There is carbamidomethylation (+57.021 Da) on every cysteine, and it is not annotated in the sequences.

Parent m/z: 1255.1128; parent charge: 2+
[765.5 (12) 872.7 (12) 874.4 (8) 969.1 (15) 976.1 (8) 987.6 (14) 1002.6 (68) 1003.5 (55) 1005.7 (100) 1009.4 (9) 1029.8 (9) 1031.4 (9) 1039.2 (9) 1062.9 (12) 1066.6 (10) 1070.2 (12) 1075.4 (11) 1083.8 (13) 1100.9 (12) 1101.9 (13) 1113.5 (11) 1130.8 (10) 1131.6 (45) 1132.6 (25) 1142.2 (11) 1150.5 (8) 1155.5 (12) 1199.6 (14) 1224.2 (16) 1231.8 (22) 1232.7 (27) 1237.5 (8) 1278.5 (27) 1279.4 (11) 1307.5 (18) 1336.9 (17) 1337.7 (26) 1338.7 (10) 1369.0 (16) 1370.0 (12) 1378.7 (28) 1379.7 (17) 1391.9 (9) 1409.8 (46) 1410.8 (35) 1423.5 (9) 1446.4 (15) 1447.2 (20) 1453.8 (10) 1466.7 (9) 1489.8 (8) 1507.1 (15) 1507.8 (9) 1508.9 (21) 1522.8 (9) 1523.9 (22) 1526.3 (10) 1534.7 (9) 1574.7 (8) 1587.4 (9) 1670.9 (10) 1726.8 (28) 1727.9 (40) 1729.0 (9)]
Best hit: EAGIEPSVGFIMFEPDSTINDLK
Match confidence: probable
Runners-up: none found
Molecular formula: C112H173N25O38S
Calculated monoisotopic mass: 2508.2094 Da
Mass error: +0.7 ppm
Share of listed intensity explained: 50%
Identified fragments: 1002.6 [y9], 1131.6 [y10], 1278.5 [y11], 1409.8 [y12], 1522.8 [y13], 1726.8 [y15], 1005.7 [y18 2+], 1070.2 [y19 2+], 987.6 [b10], 1231.8 [b12], 1378.7 [b13], 1507.8 [b14], 1113.5 [y10-H2O], 765.5 [b8-H2O], 1489.8 [b14-H2O], 1003.5 [y9 M+1], 1132.6 [y10 M+1], 1279.4 [y11 M+1], 1379.7 [b13 M+1], 1410.8 [y12 M+1]

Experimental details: This sample is of Eubacterium limosum origin. Conditions of this sample: strain: ATCC 8486; material: cells; medium: defined medium with 50 mM proline betaine; treatment: growth substrate proline betaine. Digestion of the proteins employed trypsin. The spectra were recorded on Orbitrap Fusion. The fragment scans are low resolution (about ±0.5 m/z).